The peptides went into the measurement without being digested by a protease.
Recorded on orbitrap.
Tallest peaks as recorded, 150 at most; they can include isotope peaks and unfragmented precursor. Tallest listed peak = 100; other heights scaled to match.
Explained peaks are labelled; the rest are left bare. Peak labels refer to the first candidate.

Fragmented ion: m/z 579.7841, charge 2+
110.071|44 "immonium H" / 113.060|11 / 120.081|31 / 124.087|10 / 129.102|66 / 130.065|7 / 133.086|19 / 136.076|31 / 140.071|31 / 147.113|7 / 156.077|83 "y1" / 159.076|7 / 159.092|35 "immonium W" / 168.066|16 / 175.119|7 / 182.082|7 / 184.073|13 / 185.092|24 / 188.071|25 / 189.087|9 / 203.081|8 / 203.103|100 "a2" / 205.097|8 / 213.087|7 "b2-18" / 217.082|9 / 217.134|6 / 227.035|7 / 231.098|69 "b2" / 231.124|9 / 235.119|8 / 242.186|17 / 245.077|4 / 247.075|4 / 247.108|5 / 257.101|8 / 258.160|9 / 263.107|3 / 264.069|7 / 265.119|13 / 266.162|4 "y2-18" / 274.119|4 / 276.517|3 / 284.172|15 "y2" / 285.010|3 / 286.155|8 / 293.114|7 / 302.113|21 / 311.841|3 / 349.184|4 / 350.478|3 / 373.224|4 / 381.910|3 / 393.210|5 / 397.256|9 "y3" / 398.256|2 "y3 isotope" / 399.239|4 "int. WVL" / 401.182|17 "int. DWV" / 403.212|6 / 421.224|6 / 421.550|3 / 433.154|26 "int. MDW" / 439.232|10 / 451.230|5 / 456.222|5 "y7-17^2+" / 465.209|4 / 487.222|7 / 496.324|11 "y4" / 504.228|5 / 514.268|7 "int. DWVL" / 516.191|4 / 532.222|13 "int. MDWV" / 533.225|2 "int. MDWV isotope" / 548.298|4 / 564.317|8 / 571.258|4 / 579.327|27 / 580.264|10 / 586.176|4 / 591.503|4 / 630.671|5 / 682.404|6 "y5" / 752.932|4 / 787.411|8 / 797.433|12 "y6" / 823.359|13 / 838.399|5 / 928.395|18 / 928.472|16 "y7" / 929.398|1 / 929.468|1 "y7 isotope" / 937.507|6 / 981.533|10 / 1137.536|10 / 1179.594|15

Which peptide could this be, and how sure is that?
TEMDWVLKH [99%]

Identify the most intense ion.
The peak at m/z 203.103 comes from a2, that is, the first 2 residues (TE), charge 1+, minus CO.

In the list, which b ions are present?
b2.